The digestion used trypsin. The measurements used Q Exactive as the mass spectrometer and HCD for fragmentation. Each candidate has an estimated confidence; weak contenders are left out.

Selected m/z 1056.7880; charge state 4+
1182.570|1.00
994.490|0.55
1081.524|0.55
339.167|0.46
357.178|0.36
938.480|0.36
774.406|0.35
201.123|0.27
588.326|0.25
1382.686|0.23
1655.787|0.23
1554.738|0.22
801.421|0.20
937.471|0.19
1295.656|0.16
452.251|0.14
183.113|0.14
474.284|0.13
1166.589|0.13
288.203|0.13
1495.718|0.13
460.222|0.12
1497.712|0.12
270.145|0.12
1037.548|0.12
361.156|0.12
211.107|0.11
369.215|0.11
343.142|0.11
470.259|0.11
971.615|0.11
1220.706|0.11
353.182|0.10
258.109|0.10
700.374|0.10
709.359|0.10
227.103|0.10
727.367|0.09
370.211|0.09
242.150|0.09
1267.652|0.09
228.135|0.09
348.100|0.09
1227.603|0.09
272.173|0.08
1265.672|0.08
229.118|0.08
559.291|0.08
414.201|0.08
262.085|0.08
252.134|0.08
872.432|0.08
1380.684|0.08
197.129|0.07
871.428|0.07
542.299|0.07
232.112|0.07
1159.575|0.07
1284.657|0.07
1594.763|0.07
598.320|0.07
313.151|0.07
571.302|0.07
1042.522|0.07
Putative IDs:
1. EVQLQESGPSLVKPSQTLSLTC(+57.02)SVTGDSITSGYWNWIR (fairly high)
Modified residues: carbamidomethylation on C22; Chemical formula: C185H291N49O62S; Monoisotopic mass: 4223.0845 Da; Backbone bonds with an ion: 19 of 37; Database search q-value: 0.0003; Precursor neutral mass: 4223.123 Da
Identified fragments:
y2+	288.20
y3+	474.28
y4+	588.33
y5+	774.41
y6+	937.47
y7+	994.49
y8+	1081.52
y9+	1182.57
y10+	1295.66
y11+	1382.69
y12+	1497.71
y13+	1554.74
y14+	1655.79
y32+++	1166.59
b2+	229.12
b3+	357.18
b4+	470.26
b5+	598.32
b6+	727.37
b12+	1267.65
y4-NH3+	571.30
b2-H2O+	211.11
b3-H2O+	339.17
b4-H2O+	452.25
b6-H2O+	709.36
a2+	201.12
int. VQ	228.14
int. QL	242.15
int. QE	258.11
int. TC(+57.02)	262.09
int. PSQ	313.15
int. QLQ	370.21
int. PSQT	414.20